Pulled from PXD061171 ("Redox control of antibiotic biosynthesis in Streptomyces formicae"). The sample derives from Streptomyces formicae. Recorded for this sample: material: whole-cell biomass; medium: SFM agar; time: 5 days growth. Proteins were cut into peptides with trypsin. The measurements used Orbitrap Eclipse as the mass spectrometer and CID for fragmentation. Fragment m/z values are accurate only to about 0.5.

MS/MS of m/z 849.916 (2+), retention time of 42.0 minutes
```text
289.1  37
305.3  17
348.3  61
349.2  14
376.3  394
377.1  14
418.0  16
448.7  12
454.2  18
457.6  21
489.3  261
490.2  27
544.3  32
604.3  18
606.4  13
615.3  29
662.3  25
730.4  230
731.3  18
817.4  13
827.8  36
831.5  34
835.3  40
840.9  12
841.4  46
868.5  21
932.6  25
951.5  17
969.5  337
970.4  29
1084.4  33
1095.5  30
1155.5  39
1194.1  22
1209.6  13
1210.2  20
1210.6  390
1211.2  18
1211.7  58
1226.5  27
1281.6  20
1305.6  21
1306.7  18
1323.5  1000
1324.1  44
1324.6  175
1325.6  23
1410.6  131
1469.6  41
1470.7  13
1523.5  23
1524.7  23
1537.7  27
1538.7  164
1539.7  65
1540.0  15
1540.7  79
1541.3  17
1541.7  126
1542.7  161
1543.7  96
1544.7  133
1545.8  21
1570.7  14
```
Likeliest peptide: (tmtpro)-APAADTTYDAENR, 0.99
Elemental formula: C65[13C]7H112N18[15N]2O27 | Calculated monoisotopic mass: 1697.8181 Da | Share of listed intensity explained: 67% | Bonds covered: 12 of 12 | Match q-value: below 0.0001 | Protein match: Imidazolonepropionase (hutI, A0A291Q9W4)
Ion assignments: 289.1: y2 | 348.3: a1 | 376.3: b1 | 489.3: y4 | 490.2: y4+i | 544.3: b3 | 604.3: y5 | 615.3: b4 | 662.3: y12^2 | 730.4: b5 | 731.3: b5+i | 831.5: b6 | 868.5: y7 | 932.6: b7 | 951.5: y8-H2O | 969.5: y8 | 970.4: y8+i | 1084.4: y9 | 1095.5: b8 | 1155.5: y10 | 1210.6: b9 | 1226.5: y11 | 1281.6: b10 | 1305.6: y12-H2O | 1306.7: y12-H2O+i | 1323.5: y12 | 1410.6: b11 | 1524.7: b12